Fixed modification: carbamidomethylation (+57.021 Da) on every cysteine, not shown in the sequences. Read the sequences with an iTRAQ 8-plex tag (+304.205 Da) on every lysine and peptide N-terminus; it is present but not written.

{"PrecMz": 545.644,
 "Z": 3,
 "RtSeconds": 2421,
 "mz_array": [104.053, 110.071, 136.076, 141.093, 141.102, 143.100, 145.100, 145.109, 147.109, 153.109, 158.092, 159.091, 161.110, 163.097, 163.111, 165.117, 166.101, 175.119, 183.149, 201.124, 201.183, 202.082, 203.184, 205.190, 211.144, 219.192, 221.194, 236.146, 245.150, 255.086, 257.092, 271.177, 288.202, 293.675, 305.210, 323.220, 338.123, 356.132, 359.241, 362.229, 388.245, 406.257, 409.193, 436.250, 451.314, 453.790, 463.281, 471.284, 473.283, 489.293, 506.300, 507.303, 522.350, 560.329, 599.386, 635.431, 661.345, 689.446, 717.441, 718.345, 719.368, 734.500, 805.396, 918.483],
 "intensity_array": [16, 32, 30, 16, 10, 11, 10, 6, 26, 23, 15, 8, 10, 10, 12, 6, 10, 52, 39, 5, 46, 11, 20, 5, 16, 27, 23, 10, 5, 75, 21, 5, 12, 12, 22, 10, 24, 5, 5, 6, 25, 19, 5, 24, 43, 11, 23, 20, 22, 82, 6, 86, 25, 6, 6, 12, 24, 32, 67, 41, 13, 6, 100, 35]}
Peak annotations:
imm. M	104.053
y1-NH3	158.092
y1	175.119
internal SGG	202.082
y2-NH3	271.177
y2	288.202
intact tag	305.210
y3	359.241
b1	406.257
y4	473.283
b2-H2O	489.293
b2	507.303
y6	661.345
a4	689.446
b4	717.441
y8	805.396
y9	918.483
Best candidate: TTPIISGGMNALR (tentative); else TTPLISGGMNALR (tentative)
The sequence fits with Ile and with Leu.
Neutral mass: 1633.910 Da

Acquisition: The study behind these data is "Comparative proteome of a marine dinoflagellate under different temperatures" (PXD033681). This sample is of Prorocentrum donghaiense origin. Sample details: material: cells; medium: K medium in filtered seawater (30 psu); itraq mix: 19, 22, 25 and 28 °C, two biological replicates each. Digested with trypsin. Recorded with HCD fragmentation (instrument: Q Exactive).